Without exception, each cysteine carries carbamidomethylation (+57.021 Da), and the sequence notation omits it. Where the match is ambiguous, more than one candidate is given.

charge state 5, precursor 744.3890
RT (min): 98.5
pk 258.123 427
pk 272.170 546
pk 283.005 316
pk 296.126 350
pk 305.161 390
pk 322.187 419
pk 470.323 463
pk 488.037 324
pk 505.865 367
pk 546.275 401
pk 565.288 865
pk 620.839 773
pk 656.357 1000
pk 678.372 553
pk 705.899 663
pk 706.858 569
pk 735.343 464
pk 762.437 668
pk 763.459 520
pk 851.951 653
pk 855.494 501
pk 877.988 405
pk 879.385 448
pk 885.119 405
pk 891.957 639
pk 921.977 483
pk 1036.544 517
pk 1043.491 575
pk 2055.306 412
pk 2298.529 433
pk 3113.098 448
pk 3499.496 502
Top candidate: IVNAIAAHHEQVEPICPESVLVAAAEALSAARPGAR - 60%
Assigned peaks:
y13^2+ 620.839
y14^2+ 656.357
y15^2+ 705.899
b13^2+ 706.858
y16^2+ 762.437
y18^2+ 855.494
b16^2+ 891.957

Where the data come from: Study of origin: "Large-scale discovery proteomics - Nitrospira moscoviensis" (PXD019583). The sample originates from Nitrospira moscoviensis. Conditions of this sample: run type: fraction series; strain: M-1; genome: NZ_CP011801.1; material: cells; medium: NOB mineral salts medium with nitrite; setting: membrane bioreactor, steady state; extract: soluble protein fraction, high pH reversed-phase fractionated; fraction: high pH fraction 8. Enzyme used for proteolysis: trypsin. Measured on Q Exactive.